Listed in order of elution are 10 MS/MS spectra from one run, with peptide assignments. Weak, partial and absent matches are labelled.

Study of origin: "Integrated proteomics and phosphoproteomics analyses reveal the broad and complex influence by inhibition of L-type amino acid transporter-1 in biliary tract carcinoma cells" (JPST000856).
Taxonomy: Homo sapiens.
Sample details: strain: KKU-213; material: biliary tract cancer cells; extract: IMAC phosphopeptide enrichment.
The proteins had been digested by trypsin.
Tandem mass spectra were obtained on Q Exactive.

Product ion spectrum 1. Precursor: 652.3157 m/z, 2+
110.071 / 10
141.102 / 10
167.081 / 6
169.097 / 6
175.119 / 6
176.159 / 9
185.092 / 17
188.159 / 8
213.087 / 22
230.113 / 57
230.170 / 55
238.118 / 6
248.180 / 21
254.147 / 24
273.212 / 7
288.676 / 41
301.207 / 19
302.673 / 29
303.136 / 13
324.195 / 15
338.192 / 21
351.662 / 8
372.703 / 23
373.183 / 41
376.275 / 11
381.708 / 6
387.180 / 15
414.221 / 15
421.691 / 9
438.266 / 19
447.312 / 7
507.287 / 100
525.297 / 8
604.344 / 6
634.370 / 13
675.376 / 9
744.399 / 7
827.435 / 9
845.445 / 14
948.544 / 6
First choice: (tmt)-AHS(ph)PASTLPN
Assignment confidence: possible
Could also be: none found
Neutral mass: 1302.617 Da
Peak identities: 230.113: y2 | 301.207: b1 | 438.266: b2 | 387.180: b5 2+ | 213.087: y2-NH3 | 507.287: b3-H3PO4 | 604.344: b4-H3PO4 | 675.376: b5-H3PO4 | 338.192: b5-H3PO4 2+ | 381.708: b6-H3PO4 2+ | 421.691: b6-H2O 2+ | 273.212: a1 | 141.102: internal PA-CO | 169.097: internal PA | 110.071: imm. H | 230.170: tag ion

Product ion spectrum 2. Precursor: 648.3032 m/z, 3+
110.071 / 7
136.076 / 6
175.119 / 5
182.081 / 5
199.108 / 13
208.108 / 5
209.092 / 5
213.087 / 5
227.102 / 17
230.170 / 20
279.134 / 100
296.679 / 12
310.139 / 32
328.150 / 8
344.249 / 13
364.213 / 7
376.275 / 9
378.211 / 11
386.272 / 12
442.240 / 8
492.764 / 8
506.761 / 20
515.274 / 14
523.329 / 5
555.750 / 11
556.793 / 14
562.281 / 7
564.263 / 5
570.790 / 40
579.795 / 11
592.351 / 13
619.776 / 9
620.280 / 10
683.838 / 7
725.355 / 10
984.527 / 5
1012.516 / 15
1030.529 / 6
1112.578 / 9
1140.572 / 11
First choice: (tmt)-RHS(ph)YAGEQPETVPY
Assignment confidence: confident
Could also be: none found
Chemical formula: C80[13C]4H125N21[15N]O29P
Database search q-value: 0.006
Taxon: Homo sapiens
Neutral mass: 1941.888 Da
Stretches of unproven order: S3-E7, P9-V12
Peak identities: 182.081: y1 | 279.134: y2 | 386.272: b1 | 523.329: b2 | 555.750: b7 2+ | 619.776: b8 2+ | 592.351: b3-H3PO4 | 296.679: b3-H3PO4 2+ | 378.211: b4-H3PO4 2+ | 442.240: b6-H3PO4 2+ | 1012.516: b7-H3PO4 | 506.761: b7-H3PO4 2+ | 1140.572: b8-H3PO4 | 570.790: b8-H3PO4 2+ | 683.838: b10-H3PO4 2+ | 199.108: internal PE-CO | 209.092: internal PE-H2O | 227.102: internal PE | 310.139: internal PET-H2O | 328.150: internal PET | 110.071: imm. H | 136.076: imm. Y | 230.170: tag ion | 620.280: b8 2+ iso1

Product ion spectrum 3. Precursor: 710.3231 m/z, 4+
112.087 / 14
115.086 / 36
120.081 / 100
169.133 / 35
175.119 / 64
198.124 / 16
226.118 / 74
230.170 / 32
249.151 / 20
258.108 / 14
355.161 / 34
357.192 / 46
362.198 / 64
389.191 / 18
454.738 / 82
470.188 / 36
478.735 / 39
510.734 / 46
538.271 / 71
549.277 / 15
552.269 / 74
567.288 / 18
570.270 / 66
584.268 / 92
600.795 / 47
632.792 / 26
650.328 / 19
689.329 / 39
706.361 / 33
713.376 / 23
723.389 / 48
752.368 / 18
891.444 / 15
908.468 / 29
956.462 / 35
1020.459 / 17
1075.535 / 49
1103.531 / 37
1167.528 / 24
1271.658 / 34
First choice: (tmt)-RM(ox)EDEGGFPVPQEN(deam)GQPES(ph)PRR
Assignment confidence: probable
Could also be: none found
Chemical formula: C112[13C]4H182N34[15N]O44PS
Taxon: Homo sapiens
Neutral mass: 2837.263 Da
Stretches of unproven order: R1-D4, E5-G7, V10-R21
Peak identities: 175.119: y1 | 389.191: b4 2+ | 1020.459: b7 | 510.734: b7 2+ | 1167.528: b8 | 584.268: b8 2+ | 632.792: b9 2+ | 249.151: y4-H3PO4 2+ | 723.389: y6-H3PO4 | 362.198: y6-H3PO4 2+ | 908.468: y8-H3PO4 | 454.738: y8-H3PO4 2+ | 689.329: y12-H3PO4 2+ | 713.376: b4-CH4SO | 956.462: b7-CH4SO | 1103.531: b8-CH4SO | 198.124: internal PQ-CO | 226.118: internal PQ | 258.108: internal QE | 355.161: internal PQE | 470.188: internal PQEN(deam) | 112.087: imm. R-NH3 | 120.081: imm. F | 230.170: tag ion

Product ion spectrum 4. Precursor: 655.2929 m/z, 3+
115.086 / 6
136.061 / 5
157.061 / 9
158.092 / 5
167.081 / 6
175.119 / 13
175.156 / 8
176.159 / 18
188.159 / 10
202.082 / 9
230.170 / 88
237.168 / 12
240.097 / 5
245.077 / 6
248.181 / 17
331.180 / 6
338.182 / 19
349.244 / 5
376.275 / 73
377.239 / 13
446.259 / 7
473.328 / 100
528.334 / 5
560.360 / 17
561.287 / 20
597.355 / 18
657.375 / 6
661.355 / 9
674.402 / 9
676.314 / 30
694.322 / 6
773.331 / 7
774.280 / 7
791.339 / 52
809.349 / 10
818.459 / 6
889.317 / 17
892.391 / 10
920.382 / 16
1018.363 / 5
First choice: (tmt)-FS(ph)DDDEQGSNSPK(tmt)
Assignment confidence: confident
Could also be: none found
Chemical formula: C73[13C]8H125N18[15N]2O34P
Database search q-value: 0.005
Taxon: Homo sapiens
Neutral mass: 1962.857 Da
Stretches of unproven order: S2-D5, G8-S9
Peak identities: 376.275: y1 | 473.328: y2 | 237.168: y2 2+ | 560.360: y3 | 674.402: y4 | 818.459: y6 | 377.239: b1 | 889.317: b5 | 1018.363: b6 | 657.375: y4-NH3 | 446.259: b2-H3PO4 | 561.287: b3-H3PO4 | 676.314: b4-H3PO4 | 791.339: b5-H3PO4 | 920.382: b6-H3PO4 | 349.244: a1 | 202.082: internal SN | 245.077: internal DE | 230.170: tag ion

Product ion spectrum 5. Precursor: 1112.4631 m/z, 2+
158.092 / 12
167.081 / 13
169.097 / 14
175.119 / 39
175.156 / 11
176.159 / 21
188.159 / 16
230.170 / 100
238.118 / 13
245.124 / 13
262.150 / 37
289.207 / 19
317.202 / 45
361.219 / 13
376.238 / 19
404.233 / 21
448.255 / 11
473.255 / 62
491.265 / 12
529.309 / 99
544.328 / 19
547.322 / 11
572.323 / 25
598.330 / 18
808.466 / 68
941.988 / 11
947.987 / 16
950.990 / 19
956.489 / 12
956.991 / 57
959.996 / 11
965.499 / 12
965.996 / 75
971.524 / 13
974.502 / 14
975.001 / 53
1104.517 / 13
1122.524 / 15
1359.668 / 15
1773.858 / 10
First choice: (tmt)-SSSVGS(ph)S(ph)SSYPIS(ph)PAVSR
Assignment confidence: unlikely
Could also be: (tmt)-SSSVGS(ph)SSS(ph)YPIS(ph)PAVSR - unlikely; (tmt)-SSSVGS(ph)SS(ph)SYPIS(ph)PAVSR - unlikely; (tmt)-SSSVGSS(ph)SS(ph)YPIS(ph)PAVSR - unlikely
The doubt is over which residue is modified.
Neutral mass: 2222.912 Da
Peak identities (top candidate): 175.119: y1 | 262.150: y2 | 361.219: y3 | 529.309: y5 | 317.202: b1 | 404.233: b2 | 491.265: b3 | 158.092: y1-NH3 | 245.124: y2-NH3 | 598.330: y6-H3PO4 | 808.466: y8-H3PO4 | 971.524: y9-H3PO4 | 473.255: b3-H2O | 572.323: b4-H2O | 289.207: a1 | 376.238: a2 | 169.097: internal PA | 230.170: tag ion

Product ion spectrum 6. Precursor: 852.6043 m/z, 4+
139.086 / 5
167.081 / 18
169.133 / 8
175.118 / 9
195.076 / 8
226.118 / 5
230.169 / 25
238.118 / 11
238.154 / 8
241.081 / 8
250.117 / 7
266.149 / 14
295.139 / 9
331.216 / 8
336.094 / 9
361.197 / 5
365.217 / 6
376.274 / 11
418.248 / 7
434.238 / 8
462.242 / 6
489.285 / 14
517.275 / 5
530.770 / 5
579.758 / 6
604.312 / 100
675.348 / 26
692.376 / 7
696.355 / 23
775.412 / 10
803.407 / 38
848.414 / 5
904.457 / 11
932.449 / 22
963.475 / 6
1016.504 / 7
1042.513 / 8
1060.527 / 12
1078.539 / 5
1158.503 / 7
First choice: (tmt)-TSADAQEPAS(ph)PVVS(ph)PQQS(ph)PPTS(ph)PHTWR
Assignment confidence: probable
Could also be: (tmt)-TSADAQEPAS(ph)PVVS(ph)PQQS(ph)PPT(ph)SPHTWR - unlikely
The doubt is over which residue is modified.
Chemical formula: C131[13C]4H212N37[15N]O57P4
Taxon: Homo sapiens
Neutral mass: 3406.388 Da
Stretches of unproven order: P8-S18, P19-S22, P23-H24
Peak identities (top candidate): 175.118: y1 | 361.197: y2 | 462.242: y3 | 696.355: y5 | 1158.503: y9 | 579.758: y9 2+ | 331.216: b1 | 418.248: b2 | 489.285: b3 | 604.312: b4 | 675.348: b5 | 803.407: b6 | 932.449: b7 | 963.475: y8-H3PO4 | 1060.527: y9-H3PO4 | 530.770: y9-H3PO4 2+ | 775.412: a6 | 904.457: a7 | 226.118: internal PQ | 336.094: internal PAS(ph) | 230.169: tag ion

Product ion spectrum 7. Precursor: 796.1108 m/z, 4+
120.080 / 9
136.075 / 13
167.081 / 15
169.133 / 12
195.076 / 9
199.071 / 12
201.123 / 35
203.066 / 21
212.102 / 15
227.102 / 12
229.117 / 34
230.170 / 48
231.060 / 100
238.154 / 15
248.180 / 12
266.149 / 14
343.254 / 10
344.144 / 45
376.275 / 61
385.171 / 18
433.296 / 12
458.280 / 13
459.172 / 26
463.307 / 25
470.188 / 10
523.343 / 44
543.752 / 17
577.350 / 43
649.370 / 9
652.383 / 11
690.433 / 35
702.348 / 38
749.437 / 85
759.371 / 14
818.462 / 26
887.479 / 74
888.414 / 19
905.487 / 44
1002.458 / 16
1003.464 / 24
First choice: (tmt)-IDEDGENT(ph)QIEDTEPMS(ph)PVLNSK(tmt) at M+2
Assignment confidence: possible
Could also be: (tmt)-IDEDGENTQIEDT(ph)EPMS(ph)PVLNSK(tmt) at M+2 - unlikely; (tmt)-IDEDGENT(ph)QIEDT(ph)EPMSPVLNSK(tmt) at M+2 - unlikely
The doubt is over which residue is modified.
Taxon: Homo sapiens
Neutral mass: 3180.414 Da (M+2 peak)
Peak identities (top candidate): 376.275: y1 | 463.307: y2 | 577.350: y3 | 690.433: y4 | 343.254: b1 | 458.280: b2 | 702.348: b4 | 759.371: b5 | 888.414: b6 | 1002.458: b7 | 230.170: tag ion | 1003.464: b7 iso1

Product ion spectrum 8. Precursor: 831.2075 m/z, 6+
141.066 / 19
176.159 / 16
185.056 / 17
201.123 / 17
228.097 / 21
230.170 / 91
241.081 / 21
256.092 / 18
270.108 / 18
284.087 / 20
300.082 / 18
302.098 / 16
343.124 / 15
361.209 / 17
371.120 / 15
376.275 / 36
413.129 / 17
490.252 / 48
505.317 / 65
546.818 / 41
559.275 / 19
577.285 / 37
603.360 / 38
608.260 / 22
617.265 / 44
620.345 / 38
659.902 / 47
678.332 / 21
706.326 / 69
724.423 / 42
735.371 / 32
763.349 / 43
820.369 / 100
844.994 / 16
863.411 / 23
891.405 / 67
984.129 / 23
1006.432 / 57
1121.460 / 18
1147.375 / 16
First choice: (tmt)-M(ox)ES(ph)EGGADDSAEEGDLLDDDDNEDRGDDQLELIK(tmt)DDEK(tmt) at M+1
Assignment confidence: likely
Could also be: (tmt)-M(ox)ES(ph)EGGADDSAEEGDLLDDDDN(deam)EDRGDDQLELIK(tmt)DDEK(tmt) - unlikely; (tmt)-M(ox)ESEGGADDS(ph)AEEGDLLDDDDNEDRGDDQLELIK(tmt)DDEK(tmt) at M+1 - unlikely
Taxon: Homo sapiens
Neutral mass: 4981.201 Da (M+1 peak)
Peak identities (top candidate): 376.275: y1 | 505.317: y2 | 620.345: y3 | 735.371: y4 | 546.818: y5 2+ | 603.360: y6 2+ | 659.902: y7 2+ | 724.423: y8 2+ | 844.994: y10 2+ | 984.129: y21 3+ | 820.369: p-CH4SO 6+ | 302.098: internal ADD | 230.170: tag ion

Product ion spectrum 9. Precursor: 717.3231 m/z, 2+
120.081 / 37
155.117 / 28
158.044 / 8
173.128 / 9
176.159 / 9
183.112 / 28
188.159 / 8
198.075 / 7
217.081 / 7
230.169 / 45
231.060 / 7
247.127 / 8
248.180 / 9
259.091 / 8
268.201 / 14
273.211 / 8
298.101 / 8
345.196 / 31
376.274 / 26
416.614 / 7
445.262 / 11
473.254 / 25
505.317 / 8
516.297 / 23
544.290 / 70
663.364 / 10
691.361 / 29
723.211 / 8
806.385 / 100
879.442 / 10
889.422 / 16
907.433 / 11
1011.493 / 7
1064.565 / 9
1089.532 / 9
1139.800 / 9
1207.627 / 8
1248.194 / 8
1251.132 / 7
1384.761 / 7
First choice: (tmt)-DQAFDTLS(ph)LD
Assignment confidence: confident
Could also be: none found
Chemical formula: C56[13C]4H94N12[15N]O25P
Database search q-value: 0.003
Taxon: Homo sapiens
Neutral mass: 1432.632 Da
Stretches of unproven order: L7-S8, L9-D10
Peak identities: 247.127: y2 | 345.196: b1 | 473.254: b2 | 544.290: b3 | 691.361: b4 | 806.385: b5 | 907.433: b6 | 889.422: b6-H2O | 1089.532: b8-H3PO4 | 445.262: a2 | 516.297: a3 | 663.364: a4 | 879.442: a6 | 217.081: internal DT | 120.081: imm. F | 230.169: tag ion

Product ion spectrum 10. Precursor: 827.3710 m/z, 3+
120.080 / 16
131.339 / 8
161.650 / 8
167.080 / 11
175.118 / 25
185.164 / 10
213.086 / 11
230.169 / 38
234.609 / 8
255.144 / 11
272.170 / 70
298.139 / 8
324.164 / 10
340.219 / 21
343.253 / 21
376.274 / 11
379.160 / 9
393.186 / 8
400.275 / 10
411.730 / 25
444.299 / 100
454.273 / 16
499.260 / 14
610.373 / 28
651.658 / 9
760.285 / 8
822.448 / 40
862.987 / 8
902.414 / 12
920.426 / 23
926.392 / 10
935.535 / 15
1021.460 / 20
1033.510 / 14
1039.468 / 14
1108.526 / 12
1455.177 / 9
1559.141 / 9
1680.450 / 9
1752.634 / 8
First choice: (tmt)-LTPS(ph)PDIIVLS(ph)DNEASS(ph)PR
Assignment confidence: likely
Could also be: (tmt)-LTPS(ph)PDIIVLS(ph)DNEAS(ph)SPR - unlikely
The doubt is over which residue is modified.
Taxon: Homo sapiens
Neutral mass: 2479.091 Da
Peak identities (top candidate): 175.118: y1 | 272.170: y2 | 343.253: b1 | 444.299: b2 | 920.426: b6 | 1033.510: b7 | 255.144: y2-NH3 | 499.260: y5-H3PO4 | 610.373: b4-H3PO4 | 822.448: b6-H3PO4 | 902.414: b6-H2O | 935.535: b7-H3PO4 | 213.086: internal PD | 230.169: tag ion